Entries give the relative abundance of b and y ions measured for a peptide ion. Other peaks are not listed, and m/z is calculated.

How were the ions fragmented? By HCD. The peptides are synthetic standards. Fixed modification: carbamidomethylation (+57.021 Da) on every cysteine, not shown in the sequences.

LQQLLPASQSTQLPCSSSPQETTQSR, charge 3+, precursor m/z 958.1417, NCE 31
(175.119, 23) [y1+]
(242.150, 64) [b2+]
(262.151, 15) [y2+]
(361.177, 6) [y6++]
(370.208, 58) [b3+]
(473.733, 14) [y8++]
(483.293, 23) [b4+]
(491.257, 8) [y4+]
(592.305, 17) [y5+]
(596.377, 35) [b5+]
(684.296, 10) [y12++]
(721.348, 8) [y6+]
(732.823, 25) [y13++]
(764.466, 5) [b7+]
(853.394, 4) [y15++]
(946.459, 40) [y8+]
(979.557, 3) [b9+]
(1033.491, 7) [y9+]
(1120.523, 20) [y10+]
(1139.024, 11) [y21++]
(1207.555, 2) [y11+]
(1408.779, 11) [b13+]
(1464.638, 100) [y13+]
(1505.832, 5) [b14+]
(1577.722, 17) [y14+]

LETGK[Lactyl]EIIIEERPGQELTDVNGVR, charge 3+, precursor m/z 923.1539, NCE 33
(175.119, 15) [y1+]
(243.134, 34) [b2+]
(274.187, 4) [y2+]
(344.182, 7) [b3+]
(445.252, 3) [y4+]
(544.320, 31) [y5+]
(601.319, 11) [b5+]
(642.831, 6) [y12++]
(720.881, 13) [y13++]
(730.362, 8) [b6+]
(760.395, 5) [y7+]
(785.403, 31) [y14++]
(843.446, 5) [b7+]
(849.924, 30) [y15++]
(873.479, 13) [y8+]
(906.466, 66) [y16++]
(963.008, 100) [y17++]
(1019.550, 78) [y18++]
(1084.071, 85) [y19++]
(1184.129, 18) [y20++]
(1212.640, 29) [y21++]
(1263.164, 51) [y22++]
(1284.654, 15) [y12+]
(1327.685, 6) [y23++]
(1327.699, 6) [b11+]

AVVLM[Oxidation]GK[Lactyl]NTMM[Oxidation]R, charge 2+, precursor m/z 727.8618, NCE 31
(171.113, 100) [b2+]
(175.119, 52) [y1+]
(270.181, 81) [b3+]
(322.154, 6) [y2+]
(383.265, 18) [b4+]
(434.704, 1) [y6++]
(453.195, 8) [y3+]
(530.301, 4) [b5+]
(536.733, 15) [y8++]
(554.242, 9) [y4+]
(567.288, 2) [b10++]
(587.322, 9) [b6+]
(593.275, 17) [y9++]
(642.809, 12) [y10++]
(668.285, 21) [y5+]
(692.343, 3) [y11++]
(868.402, 7) [y6+]
(925.423, 74) [y7+]
(1002.529, 1) [b9+]
(1072.458, 35) [y8+]
(1185.542, 9) [y9+]
(1284.611, 1) [y10+]

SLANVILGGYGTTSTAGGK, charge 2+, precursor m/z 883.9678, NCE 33
(147.113, 20) [y1+]
(201.123, 44) [b2+]
(261.156, 29) [y3+]
(272.160, 15) [b3+]
(332.193, 13) [y4+]
(386.203, 29) [b4+]
(433.241, 18) [y5+]
(485.272, 44) [b5+]
(520.273, 28) [y6+]
(598.356, 11) [b6+]
(621.320, 21) [y7+]
(722.368, 10) [y8+]
(779.389, 26) [y9+]
(999.474, 24) [y11+]
(1056.496, 100) [y12+]
(1169.580, 73) [y13+]
(1247.663, 9) [b13+]
(1282.664, 47) [y14+]

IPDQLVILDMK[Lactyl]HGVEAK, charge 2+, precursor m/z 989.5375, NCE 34
(147.113, 6) [y1+]
(211.144, 12) [b2+]
(218.150, 10) [y2+]
(326.171, 8) [b3+]
(347.193, 13) [y3+]
(454.230, 100) [b4+]
(503.282, 27) [y5+]
(567.314, 23) [b5+]
(640.341, 41) [y6+]
(666.382, 35) [b6+]
(779.466, 11) [b7+]
(840.457, 8) [y7+]
(932.995, 7) [y16++]
(971.498, 23) [y8+]
(1086.525, 34) [y9+]
(1199.609, 55) [y10+]
(1312.693, 74) [y11+]
(1411.761, 43) [y12+]
(1524.845, 16) [y13+]
(1767.931, 5) [y15+]

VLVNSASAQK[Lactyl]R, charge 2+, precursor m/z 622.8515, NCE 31
(175.119, 87) [y1+]
(213.160, 86) [b2+]
(312.228, 8) [b3+]
(375.235, 13) [y2+]
(426.271, 1) [b4+]
(467.241, 10) [y8++]
(503.294, 13) [y3+]
(516.775, 2) [y9++]
(574.331, 26) [y4+]
(584.340, 2) [b6+]
(661.363, 44) [y5+]
(671.372, 2) [b7+]
(732.400, 37) [y6+]
(819.432, 45) [y7+]
(933.475, 100) [y8+]
(1032.543, 53) [y9+]
(1145.627, 4) [y10+]

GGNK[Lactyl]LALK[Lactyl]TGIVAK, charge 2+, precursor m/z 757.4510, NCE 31
(115.050, 4) [b2+]
(147.113, 18) [y1+]
(218.150, 30) [y2+]
(229.093, 24) [b3+]
(317.218, 29) [y3+]
(429.209, 65) [b4+]
(430.302, 8) [y4+]
(486.808, 1) [y9++]
(487.324, 20) [y5+]
(514.293, 11) [b9++]
(542.293, 17) [b5+]
(542.803, 1) [b10++]
(543.350, 1) [y10++]
(588.372, 38) [y6+]
(613.330, 11) [b6+]
(643.408, 2) [y11++]
(788.488, 36) [y7+]
(901.572, 47) [y8+]
(926.531, 2) [b8+]
(972.609, 100) [y9+]
(1027.578, 1) [b9+]
(1084.600, 1) [b10+]
(1085.693, 47) [y10+]
(1197.684, 1) [b11+]
(1285.809, 3) [y11+]

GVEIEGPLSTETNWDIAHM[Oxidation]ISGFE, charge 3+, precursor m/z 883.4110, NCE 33
(148.060, 93) [y1+]
(157.097, 81) [b2+]
(286.140, 100) [b3+]
(295.129, 51) [y2+]
(352.150, 9) [y3+]
(399.224, 18) [b4+]
(439.182, 14) [y4+]
(454.203, 3) [y8++]
(528.266, 14) [b5+]
(585.288, 9) [b6+]
(682.341, 4) [b7+]
(795.425, 4) [b8+]
(836.361, 9) [y7+]
(907.398, 11) [y8+]
(1020.482, 7) [y9+]
(1135.509, 10) [y10+]
(1321.588, 5) [y11+]
(1327.638, 3) [b13+]
(1435.631, 3) [y12+]
(1766.769, 3) [y15+]

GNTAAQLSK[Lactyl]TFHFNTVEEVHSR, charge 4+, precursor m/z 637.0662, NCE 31
(172.072, 76) [b2+]
(175.119, 22) [y1+]
(249.643, 9) [y4++]
(262.151, 28) [y2+]
(273.119, 51) [b3+]
(344.156, 11) [b4+]
(378.685, 5) [y6++]
(399.210, 55) [y3+]
(415.194, 10) [b5+]
(452.221, 7) [y11+++]
(478.743, 4) [y8++]
(498.278, 37) [y4+]
(501.244, 9) [y12+++]
(534.927, 2) [y13+++]
(535.765, 4) [y9++]
(543.252, 2) [b6+]
(564.278, 1) [b15+++]
(601.632, 6) [y14+++]
(609.299, 8) [y10++]
(627.321, 32) [y5+]
(630.643, 20) [y15+++]
(640.315, 1) [b17+++]
(656.336, 2) [b7+]
(668.338, 17) [y16+++]
(677.829, 35) [y11++]
(683.329, 1) [b18+++]
(711.024, 1) [y17+++]
(734.703, 5) [y18+++]
(743.368, 5) [b8+]
(751.363, 14) [y12++]
(756.363, 100) [y6+]
(758.382, 13) [y19+++]
(762.038, 2) [b20+++]
(795.389, 1) [b14++]
(801.887, 33) [y13++]
(855.432, 22) [y7+]
(901.945, 31) [y14++]
(943.484, 1) [b9+]
(945.461, 82) [y15++]
(956.480, 15) [y8+]
(959.968, 1) [b17++]
(1002.003, 69) [y16++]
(1044.532, 1) [b10+]
(1066.032, 6) [y17++]
(1070.522, 19) [y9+]
(1101.551, 7) [y18++]
(1137.069, 2) [y19++]
(1142.553, 1) [b20++]
(1217.591, 22) [y10+]
(1354.650, 6) [y11+]
(1501.718, 1) [y12+]
(1602.766, 1) [y13+]

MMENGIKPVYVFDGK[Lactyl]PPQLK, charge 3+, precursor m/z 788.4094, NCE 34
(147.113, 11) [y1+]
(260.197, 4) [y2+]
(263.088, 7) [b2+]
(388.255, 1) [y3+]
(392.131, 2) [b3+]
(485.308, 11) [y4+]
(563.195, 4) [b5+]
(582.361, 100) [y5+]
(676.279, 3) [b6+]
(782.477, 4) [y6+]
(839.499, 14) [y7+]
(844.475, 4) [y14++]
(954.525, 16) [y8+]
(1000.495, 4) [b9+]
(1101.594, 15) [y9+]
(1163.559, 8) [b10+]
(1262.627, 4) [b11+]
(1581.744, 2) [b14+]